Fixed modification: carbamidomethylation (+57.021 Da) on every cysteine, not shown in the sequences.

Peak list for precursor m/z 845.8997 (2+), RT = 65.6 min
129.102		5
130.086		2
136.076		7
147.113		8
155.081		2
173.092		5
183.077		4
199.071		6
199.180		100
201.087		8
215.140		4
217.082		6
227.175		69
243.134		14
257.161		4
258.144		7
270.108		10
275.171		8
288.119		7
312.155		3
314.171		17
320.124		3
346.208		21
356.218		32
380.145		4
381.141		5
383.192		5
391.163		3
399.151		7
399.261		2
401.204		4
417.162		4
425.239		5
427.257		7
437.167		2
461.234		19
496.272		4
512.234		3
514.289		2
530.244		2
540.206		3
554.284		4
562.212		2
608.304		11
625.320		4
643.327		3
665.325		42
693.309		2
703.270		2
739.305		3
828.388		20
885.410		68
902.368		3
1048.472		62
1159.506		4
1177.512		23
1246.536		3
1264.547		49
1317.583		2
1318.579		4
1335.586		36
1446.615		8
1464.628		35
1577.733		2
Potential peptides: unidentified

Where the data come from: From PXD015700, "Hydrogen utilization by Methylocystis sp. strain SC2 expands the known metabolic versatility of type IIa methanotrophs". The sample was prepared from Methylocystis hydrogenophila. Experimental condition: strain: SC2; material: cells. The digest was prepared with trypsin. Spectra from Q Exactive.